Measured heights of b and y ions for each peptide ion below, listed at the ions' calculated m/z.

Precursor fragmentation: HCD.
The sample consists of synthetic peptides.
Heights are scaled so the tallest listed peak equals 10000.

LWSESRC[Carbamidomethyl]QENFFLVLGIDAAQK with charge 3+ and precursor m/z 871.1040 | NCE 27
m/z=702.378 h=10000 ion=y7
m/z=815.462 h=6626 ion=y8
m/z=914.531 h=4067 ion=y9
m/z=719.314 h=4043 ion=b11++
m/z=792.849 h=3049 ion=b12++
m/z=1027.615 h=2930 ion=y10
m/z=849.391 h=2612 ion=b13++
m/z=645.780 h=1747 ion=b10++
m/z=1156.571 h=1747 ion=y20++
m/z=1174.683 h=1614 ion=y11
m/z=645.357 h=1532 ion=y6
m/z=1437.622 h=1512 ion=b11
m/z=300.171 h=1239 ion=b2
m/z=532.273 h=1130 ion=y5
m/z=1290.553 h=939 ion=b10
m/z=1584.690 h=887 ion=b12
m/z=346.208 h=820 ion=y3
m/z=147.113 h=765 ion=y1
m/z=417.246 h=712 ion=y4
m/z=1697.774 h=587 ion=b13

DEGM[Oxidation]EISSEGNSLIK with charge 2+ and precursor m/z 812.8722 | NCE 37
m/z=302.098 h=10000 ion=b3
m/z=934.484 h=8311 ion=y9
m/z=245.077 h=4248 ion=b2
m/z=631.377 h=3005 ion=y6
m/z=449.134 h=2966 ion=b4
m/z=847.452 h=2554 ion=y8
m/z=1047.568 h=2455 ion=y10
m/z=147.113 h=2362 ion=y1
m/z=260.197 h=2345 ion=y2
m/z=460.313 h=1824 ion=y4
m/z=760.420 h=1487 ion=y7
m/z=578.176 h=1466 ion=b5
m/z=1176.611 h=1445 ion=y11
m/z=373.281 h=1257 ion=y3
m/z=574.356 h=679 ion=y5
m/z=691.260 h=190 ion=b6
m/z=778.292 h=92 ion=b7

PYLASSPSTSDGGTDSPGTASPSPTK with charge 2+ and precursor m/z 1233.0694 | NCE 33
m/z=261.123 h=10000 ion=b2
m/z=374.207 h=7871 ion=b3
m/z=942.489 h=6025 ion=y10
m/z=529.298 h=5586 ion=y5
m/z=1029.521 h=5205 ion=y11
m/z=345.213 h=4065 ion=y3
m/z=445.245 h=3792 ion=b4
m/z=616.330 h=3567 ion=y6
m/z=1359.639 h=2800 ion=y15
m/z=1846.830 h=2522 ion=y20
m/z=923.919 h=1702 ion=y20++
m/z=687.367 h=1456 ion=y7
m/z=532.277 h=1357 ion=b5
m/z=1561.698 h=1010 ion=y17
m/z=432.245 h=958 ion=y4
m/z=1144.548 h=816 ion=y12
m/z=1662.745 h=806 ion=y18
m/z=619.309 h=778 ion=b6
m/z=788.415 h=732 ion=y8
m/z=1302.617 h=717 ion=y14
m/z=147.113 h=666 ion=y1
m/z=1245.596 h=649 ion=y13
m/z=1474.666 h=615 ion=y16
m/z=1749.777 h=532 ion=y19
m/z=1106.500 h=528 ion=b11
m/z=1933.862 h=526 ion=y21
m/z=845.436 h=399 ion=y9

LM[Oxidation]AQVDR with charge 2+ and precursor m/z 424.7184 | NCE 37
m/z=588.310 h=10000 ion=y5
m/z=175.119 h=3054 ion=y1
m/z=517.273 h=2864 ion=y4
m/z=261.127 h=1107 ion=b2
m/z=735.345 h=697 ion=y6
m/z=332.164 h=199 ion=b3
m/z=368.176 h=74 ion=y6++

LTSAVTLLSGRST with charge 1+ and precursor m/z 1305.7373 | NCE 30
m/z=1099.647 h=10000 ion=b11
m/z=1186.679 h=7729 ion=b12
m/z=686.408 h=7002 ion=b7
m/z=573.324 h=6401 ion=b6
m/z=215.139 h=3582 ion=b2
m/z=733.420 h=2825 ion=y7
m/z=1004.573 h=2666 ion=y10
m/z=472.277 h=2427 ion=b5

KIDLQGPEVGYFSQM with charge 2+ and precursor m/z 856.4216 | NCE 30
m/z=1200.626 h=10000 ion=b11
m/z=980.541 h=8789 ion=b9
m/z=1037.563 h=7261 ion=b10
m/z=278.117 h=6377 ion=y2
m/z=365.149 h=5435 ion=y3
m/z=881.473 h=4233 ion=b8
m/z=598.356 h=4065 ion=b5
m/z=1347.694 h=4023 ion=b12
m/z=655.377 h=2023 ion=b6
m/z=600.817 h=1918 ion=b11++
m/z=519.285 h=1731 ion=b10++
m/z=512.217 h=1677 ion=y4
m/z=470.297 h=1610 ion=b4
m/z=150.058 h=1406 ion=y1
m/z=357.213 h=1278 ion=b3
m/z=674.351 h=1210 ion=b12++
m/z=717.867 h=1176 ion=b13++
m/z=1114.487 h=1173 ion=y10
m/z=1434.726 h=1164 ion=b13
m/z=1057.466 h=754 ion=y9
m/z=831.371 h=709 ion=y7
m/z=675.281 h=514 ion=y5
m/z=242.186 h=499 ion=b2
m/z=441.240 h=490 ion=b8++